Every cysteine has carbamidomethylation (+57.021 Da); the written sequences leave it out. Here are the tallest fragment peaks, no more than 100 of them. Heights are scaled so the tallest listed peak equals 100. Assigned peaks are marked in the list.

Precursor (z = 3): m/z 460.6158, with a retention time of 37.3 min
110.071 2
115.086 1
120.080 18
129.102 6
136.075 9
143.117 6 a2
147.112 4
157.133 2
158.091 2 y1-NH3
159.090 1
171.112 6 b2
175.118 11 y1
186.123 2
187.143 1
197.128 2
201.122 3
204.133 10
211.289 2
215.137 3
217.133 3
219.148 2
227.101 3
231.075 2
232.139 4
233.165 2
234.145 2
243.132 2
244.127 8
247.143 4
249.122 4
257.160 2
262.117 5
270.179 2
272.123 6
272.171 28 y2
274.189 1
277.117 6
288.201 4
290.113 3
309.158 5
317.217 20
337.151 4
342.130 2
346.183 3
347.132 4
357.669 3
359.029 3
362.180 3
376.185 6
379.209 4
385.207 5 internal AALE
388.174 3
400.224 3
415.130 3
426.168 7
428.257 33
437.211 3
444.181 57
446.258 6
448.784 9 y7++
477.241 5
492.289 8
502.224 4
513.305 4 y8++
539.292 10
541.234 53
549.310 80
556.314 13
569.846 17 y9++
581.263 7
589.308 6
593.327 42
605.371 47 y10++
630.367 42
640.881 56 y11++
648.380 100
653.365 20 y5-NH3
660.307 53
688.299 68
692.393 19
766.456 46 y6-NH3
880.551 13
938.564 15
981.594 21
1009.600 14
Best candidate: VAALEIILREPR [99%]
Mods: none | Molecular formula: C62H110N18O17 | Monoisotopic mass: 1378.8296 Da | Precursor error: -2.9 ppm | Explained intensity: 23% | Bond coverage: 7 of 11 | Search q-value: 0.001 | Protein: Uncharacterized protein (PPAR00522_LOCUS9424, A0A7S0YCR5) | Observed mass: 1378.826 Da | Stretches of unproven order: I6-E10
Likely co-fragmented peptide: DRGDPFVFELGK (3+), giving 147.112 y1 | 204.133 y2 | 317.217 y3 | 444.181 b4 | 446.258 y4 | 541.234 b5 | 593.327 y5 | 688.299 b6 | 692.393 y6

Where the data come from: Species sampled: Polytomella sp. SAG 198.80. Recorded for this sample: strain: SAG 198.80; material: cells; medium: HBP medium with butyrate (1 gC/L); time: exponential growth phase. Proteolysis: trypsin. Recorded on Q Exactive HF.